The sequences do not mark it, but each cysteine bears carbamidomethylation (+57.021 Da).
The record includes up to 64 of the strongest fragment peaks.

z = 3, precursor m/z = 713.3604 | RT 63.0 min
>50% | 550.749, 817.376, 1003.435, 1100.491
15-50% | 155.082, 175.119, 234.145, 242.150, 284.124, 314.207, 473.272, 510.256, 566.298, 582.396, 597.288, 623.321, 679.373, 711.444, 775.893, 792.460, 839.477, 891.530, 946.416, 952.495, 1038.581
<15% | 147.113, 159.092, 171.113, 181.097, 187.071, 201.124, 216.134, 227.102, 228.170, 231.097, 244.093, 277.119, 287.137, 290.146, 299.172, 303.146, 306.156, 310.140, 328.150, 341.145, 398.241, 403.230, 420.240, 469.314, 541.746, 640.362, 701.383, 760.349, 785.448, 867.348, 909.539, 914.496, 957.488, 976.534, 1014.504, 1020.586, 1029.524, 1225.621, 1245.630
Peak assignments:
* 147.113 = y1
* 234.145 = y2
* 510.256 = y4
* 597.288 = y5
* 760.349 = y6
* 817.376 = y7
* 946.416 = y8
* 1003.435 = y9
* 1100.491 = y10
* 550.749 = y10(2+)
* 228.170 = b2
* 469.314 = b4
* 582.396 = b5
* 711.444 = b6
* 909.539 = b8
* 1038.581 = b9
* 216.134 = y2-H2O
* 290.146 = y5-H2O(2+)
* 541.746 = y10-H2O(2+)
* 891.530 = b8-H2O
* 155.082 = int PG
* 187.071 = int GE
* 227.102 = int EP
* 231.097 = int TE
* 242.150 = int LQ
* 244.093 = int GEG
* 277.119 = int FE
* 284.124 = int EPG
* 310.140 = int EPT-H2O
* 328.150 = int EPT
* 341.145 = int PGEG
Interpretation: VKLQIEPTEPGEGYSFESK, 0.99
Modified residues: none
Calculated monoisotopic mass: 2137.0579 Da
Mass error: +0.7 ppm
Explained intensity: 66%
Cleavages seen: 14 of 18
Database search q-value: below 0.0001
Protein's organism: Paracoccus denitrificans
Residues the ladder does not order: V1-K2, L3-Q4, P7-T8, F16-E17
Probably mixed in: SDDGTCILYIDR, 2+, precursor 714.33. Ions: y1 175.119, y3 403.230, y4 566.298, y5 679.373, y6 792.460, y7 952.495

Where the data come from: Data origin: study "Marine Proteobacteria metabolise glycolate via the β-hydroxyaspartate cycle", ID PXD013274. Species: Paracoccus denitrificans PD1222. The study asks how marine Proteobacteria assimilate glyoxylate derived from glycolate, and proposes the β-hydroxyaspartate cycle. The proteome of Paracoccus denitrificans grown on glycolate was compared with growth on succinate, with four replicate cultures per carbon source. The digest was prepared with trypsin. Spectrometer: Q Exactive.